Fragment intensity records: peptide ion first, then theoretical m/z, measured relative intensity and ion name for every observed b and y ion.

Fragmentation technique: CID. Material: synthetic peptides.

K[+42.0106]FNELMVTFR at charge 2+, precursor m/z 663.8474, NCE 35
* 318.181 -> 230 b2
* 322.187 -> 210 y2
* 423.235 -> 1000 y3
* 432.224 -> 140 b3
* 505.260 -> 10 y8(2+)
* 522.303 -> 550 y4
* 561.267 -> 230 b4
* 578.795 -> 10 y9(2+)
* 653.344 -> 600 y5
* 674.351 -> 120 b5
* 766.428 -> 430 y6
* 805.391 -> 210 b6
* 895.471 -> 240 y7
* 904.460 -> 340 b7
* 1005.507 -> 110 b8
* 1009.514 -> 830 y8
* 1152.576 -> 30 b9
* 1156.582 -> 60 y9

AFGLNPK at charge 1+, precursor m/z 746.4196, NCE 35
* 219.113 -> 69 b2
* 244.166 -> 437 y2
* 276.134 -> 414 b3
* 358.208 -> 621 y3
* 389.218 -> 218 b4
* 471.293 -> 149 y4
* 503.261 -> 1000 b5
* 528.314 -> 552 y5
* 600.314 -> 138 b6
* 675.382 -> 115 y6

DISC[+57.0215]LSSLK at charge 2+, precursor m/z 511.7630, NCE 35
* 229.118 -> 210 b2
* 316.150 -> 30 b3
* 347.229 -> 80 y3
* 397.707 -> 110 y7(2+)
* 434.261 -> 100 y4
* 454.250 -> 50 y8(2+)
* 476.181 -> 20 b4
* 547.345 -> 50 y5
* 589.265 -> 50 b5
* 676.297 -> 50 b6
* 707.376 -> 80 y6
* 794.408 -> 1000 y7
* 876.413 -> 20 b8

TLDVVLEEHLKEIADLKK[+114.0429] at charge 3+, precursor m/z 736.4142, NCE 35
* 215.139 -> 40 b2
* 261.156 -> 120 y1
* 330.166 -> 260 b3
* 344.703 -> 20 y5(2+)
* 389.251 -> 80 y2
* 401.245 -> 100 y6(2+)
* 429.234 -> 130 b4
* 465.766 -> 10 y7(2+)
* 502.335 -> 380 y3
* 528.303 -> 130 b5
* 529.814 -> 70 y8(2+)
* 575.311 -> 10 b10(2+)
* 586.356 -> 100 y9(2+)
* 617.362 -> 350 y4
* 639.359 -> 110 b11(2+)
* 641.387 -> 70 b6
* 654.885 -> 210 y10(2+)
* 688.399 -> 480 y5
* 703.880 -> 280 b12(2+)
* 719.407 -> 210 y11(2+)
* 760.422 -> 270 b13(2+)
* 770.429 -> 50 b7
* 783.928 -> 440 y12(2+)
* 795.940 -> 140 b14(2+)
* 801.483 -> 150 y6
* 840.470 -> 620 y13(2+)
* 853.454 -> 290 b15(2+)
* 890.004 -> 760 y14(2+)
* 899.472 -> 40 b8
* 909.996 -> 40 b16(2+)
* 930.525 -> 230 y7
* 939.538 -> 530 y15(2+)
* 974.044 -> 180 b17(2+)
* 997.052 -> 1000 y16(2+)
* 1036.531 -> 50 b9
* 1053.594 -> 40 y17(2+)
* 1058.620 -> 50 y8
* 1149.615 -> 90 b10
* 1277.710 -> 50 b11
* 1308.763 -> 10 y10
* 1519.837 -> 10 b13

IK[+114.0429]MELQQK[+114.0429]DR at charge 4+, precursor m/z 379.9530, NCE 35
* 175.119 -> 60 y1
* 178.618 -> 120 b2(2+)
* 244.138 -> 30 b3(2+)
* 263.472 -> 30 y5(3+)
* 266.646 -> 70 y3(2+)
* 290.146 -> 130 y2
* 301.167 -> 20 y6(3+)
* 308.660 -> 30 b4(2+)
* 330.675 -> 110 y4(2+)
* 344.181 -> 10 y7(3+)
* 356.229 -> 130 b2
* 365.202 -> 70 b5(2+)
* 387.861 -> 110 y8(3+)
* 394.704 -> 80 y5(2+)
* 409.889 -> 60 b8(3+)
* 429.231 -> 110 b6(2+)
* 448.231 -> 20 b9(3+)
* 451.246 -> 250 y6(2+)
* 468.574 -> 1000 y9(3+)
* 487.270 -> 210 b3
* 493.260 -> 20 b7(2+)
* 515.767 -> 150 y7(2+)
* 532.284 -> 70 y3
* 581.288 -> 460 y8(2+)
* 616.312 -> 80 b4
* 660.342 -> 50 y4
* 729.396 -> 30 b5

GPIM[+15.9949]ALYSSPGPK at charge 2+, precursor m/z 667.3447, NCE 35
* 244.166 -> 20 y2
* 268.166 -> 50 b3
* 301.187 -> 20 y3
* 398.240 -> 280 y4
* 415.201 -> 170 b4
* 485.272 -> 380 y5
* 486.238 -> 230 b5
* 533.766 -> 70 y10(2+)
* 572.304 -> 540 y6
* 590.308 -> 100 y11(2+)
* 599.322 -> 400 b6
* 638.834 -> 70 y12(2+)
* 735.367 -> 1000 y7
* 762.385 -> 270 b7
* 848.451 -> 500 y8
* 849.417 -> 390 b8
* 919.488 -> 560 y9
* 936.450 -> 80 b9
* 1066.524 -> 300 y10
* 1090.524 -> 10 b11
* 1179.608 -> 50 y11